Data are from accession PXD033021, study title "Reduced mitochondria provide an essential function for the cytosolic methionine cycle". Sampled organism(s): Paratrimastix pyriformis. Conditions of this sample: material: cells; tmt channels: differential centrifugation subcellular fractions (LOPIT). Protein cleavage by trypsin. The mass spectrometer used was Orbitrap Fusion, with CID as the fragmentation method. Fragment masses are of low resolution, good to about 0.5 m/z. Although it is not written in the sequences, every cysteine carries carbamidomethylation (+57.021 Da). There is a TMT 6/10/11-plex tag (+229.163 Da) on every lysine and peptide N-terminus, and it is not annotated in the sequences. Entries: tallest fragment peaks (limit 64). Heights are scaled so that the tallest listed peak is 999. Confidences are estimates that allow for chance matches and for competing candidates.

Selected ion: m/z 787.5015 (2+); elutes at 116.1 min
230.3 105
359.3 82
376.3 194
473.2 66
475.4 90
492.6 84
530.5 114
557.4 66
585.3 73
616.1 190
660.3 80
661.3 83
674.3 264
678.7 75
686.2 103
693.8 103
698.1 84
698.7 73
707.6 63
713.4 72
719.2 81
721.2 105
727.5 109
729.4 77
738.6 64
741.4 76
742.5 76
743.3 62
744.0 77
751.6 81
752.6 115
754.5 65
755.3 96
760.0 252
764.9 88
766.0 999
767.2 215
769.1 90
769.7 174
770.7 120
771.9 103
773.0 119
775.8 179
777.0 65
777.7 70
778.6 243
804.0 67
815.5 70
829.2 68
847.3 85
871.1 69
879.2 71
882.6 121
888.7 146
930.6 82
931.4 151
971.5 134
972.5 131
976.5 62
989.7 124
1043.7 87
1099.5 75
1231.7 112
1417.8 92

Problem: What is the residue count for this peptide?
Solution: Number of residues: 10.

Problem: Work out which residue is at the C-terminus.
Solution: That is lysine (K).

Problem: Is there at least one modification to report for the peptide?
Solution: No modification to report.

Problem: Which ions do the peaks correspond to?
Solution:
359.3 → b1
376.3 → y1
475.4 → y2
557.4 → a3
674.3 → y4
686.2 → b4
778.6 → p-H2O 2+
882.6 → b6-H2O
888.7 → y6
971.5 → b7
989.7 → y7
1099.5 → b8

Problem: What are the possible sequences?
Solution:
* ELITTIAQVK, 0.99

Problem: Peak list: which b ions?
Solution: b1, b4, b7 and b8.